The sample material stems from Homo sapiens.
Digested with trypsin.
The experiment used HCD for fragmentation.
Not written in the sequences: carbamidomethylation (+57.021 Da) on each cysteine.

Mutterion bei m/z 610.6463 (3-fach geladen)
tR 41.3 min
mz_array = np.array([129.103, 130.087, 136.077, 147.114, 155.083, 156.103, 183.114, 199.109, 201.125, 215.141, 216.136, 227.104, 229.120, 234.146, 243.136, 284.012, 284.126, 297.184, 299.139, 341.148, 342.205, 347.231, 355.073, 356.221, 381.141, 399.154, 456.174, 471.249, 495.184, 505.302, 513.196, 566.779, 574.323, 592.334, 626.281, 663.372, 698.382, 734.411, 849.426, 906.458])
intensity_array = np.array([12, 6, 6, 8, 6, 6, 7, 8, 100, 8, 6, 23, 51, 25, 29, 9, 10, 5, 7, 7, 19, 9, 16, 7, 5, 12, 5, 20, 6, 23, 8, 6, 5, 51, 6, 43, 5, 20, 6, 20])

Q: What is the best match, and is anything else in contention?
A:
  DILELGGPEGDAASGTISK (0.99)

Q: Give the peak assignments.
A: [(147.114, "y1 +K"), (234.146, "y2 +S"), (347.231, "y3 +I"), (505.302, "y5 +GT"), (592.334, "y6 +S"), (663.372, "y7 +A"), (734.411, "y8 +A"), (906.458, "y10 +GD"), (566.779, "y12(2+) +PE"), (229.120, "b2 +DI"), (342.205, "b3 +L"), (471.249, "b4 +E"), (698.382, "b7 +LGG"), (129.103, "y1-H2O"), (130.087, "y1-NH3"), (216.136, "y2-H2O"), (574.323, "y6-H2O"), (201.125, "a2"), (155.083, "internal-GP"), (199.109, "internal-PE-CO"), (215.141, "internal-TI"), (227.104, "internal-PE"), (243.136, "internal-LE"), (284.126, "internal-GPE"), (341.148, "internal-GGPE"), (356.221, "internal-ILE"), (399.154, "internal-PEGD")]

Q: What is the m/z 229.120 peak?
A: Ion: b2. m/z: 229.120. Corresponds to the first 2 residues (DI), charge 1+.

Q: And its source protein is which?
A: DNA methyltransferase 1-associated protein 1 (DMAP1, Q9NPF5), residues 9 to 27.

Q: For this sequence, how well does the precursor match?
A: By calculation the m/z is 610.6424, which means an error of +6.4 ppm.